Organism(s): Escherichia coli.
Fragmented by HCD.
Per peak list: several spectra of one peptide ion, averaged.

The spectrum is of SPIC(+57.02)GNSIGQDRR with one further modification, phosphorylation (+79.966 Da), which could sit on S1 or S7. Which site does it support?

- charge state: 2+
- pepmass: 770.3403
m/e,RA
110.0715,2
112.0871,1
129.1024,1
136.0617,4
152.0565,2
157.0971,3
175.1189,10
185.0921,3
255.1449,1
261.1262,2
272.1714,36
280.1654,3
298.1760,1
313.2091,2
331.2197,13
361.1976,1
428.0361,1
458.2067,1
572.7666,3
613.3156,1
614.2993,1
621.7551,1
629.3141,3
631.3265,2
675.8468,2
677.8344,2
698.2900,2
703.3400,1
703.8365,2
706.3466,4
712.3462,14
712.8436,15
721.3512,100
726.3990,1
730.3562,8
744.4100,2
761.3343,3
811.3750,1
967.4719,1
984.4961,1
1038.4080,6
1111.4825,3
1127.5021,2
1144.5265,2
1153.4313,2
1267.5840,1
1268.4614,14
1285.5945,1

The site is S7, that is, SPIC(+57.02)GNS(+79.97)IGQDRR. A fit to b2 at 185.0921, b3 at 298.1760 and y10++ at 621.7551 is obtained with S7 and not with S1.

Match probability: 0.99
Fragment ions: 721.3512 precursor-H3PO4++, 331.2197 y2, 175.1189 y1, 185.0921 b2, 629.3141 y11-H3PO4++, 572.7666 y10-H3PO4++, 1111.4825 b11-H3PO4, 761.3343 precursor-H2O++, 280.1654 b3-H2O, 157.0971 a2, 677.8344 y12-H3PO4++, 1144.5265 y10-H3PO4, 631.3265 y5, 313.2091 y2-H2O, 744.4100 y6, 698.2900 b7-H3PO4, 621.7551 y10++, 112.0871 Imm-R-NH3, 298.1760 b3, 1267.5840 b12-H3PO4, 984.4961 y9-H3PO4, 614.2993 y5-NH3, 458.2067 b4, 613.3156 y5-H2O, 811.3750 b8-H3PO4, 726.3990 y6-H2O